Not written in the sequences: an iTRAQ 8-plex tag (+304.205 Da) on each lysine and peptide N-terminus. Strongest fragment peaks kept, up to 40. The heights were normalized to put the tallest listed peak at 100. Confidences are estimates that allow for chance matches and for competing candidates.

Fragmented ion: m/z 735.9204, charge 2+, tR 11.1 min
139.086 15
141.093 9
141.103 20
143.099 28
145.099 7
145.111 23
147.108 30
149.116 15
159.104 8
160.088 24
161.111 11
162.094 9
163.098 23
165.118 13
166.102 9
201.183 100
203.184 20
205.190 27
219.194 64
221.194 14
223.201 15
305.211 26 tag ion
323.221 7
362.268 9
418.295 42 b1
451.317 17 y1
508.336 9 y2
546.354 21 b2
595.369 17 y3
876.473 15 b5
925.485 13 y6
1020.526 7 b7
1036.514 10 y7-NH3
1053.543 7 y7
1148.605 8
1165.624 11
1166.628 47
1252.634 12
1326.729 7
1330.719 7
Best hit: LQSQDSGK
Confidence: 0.99
Modified residues: only the fixed ones
Monoisotopic mass: 1469.8299 Da
Precursor error: -2.5 ppm
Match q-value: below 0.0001
Order taken from the database: S3-D5

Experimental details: Taxon: Acanthochromis polyacanthus. Conditions of this sample: material: whole brain; time: juvenile, 5 weeks old; extract: protein, tryptic peptides, SCX fractionated; mixed channels: control and elevated CO2 (short-term, long-term, inter-generational) for sensitive and tolerant parental phenotypes. Protein digestion was performed with trypsin. Instrument = Q Exactive HF.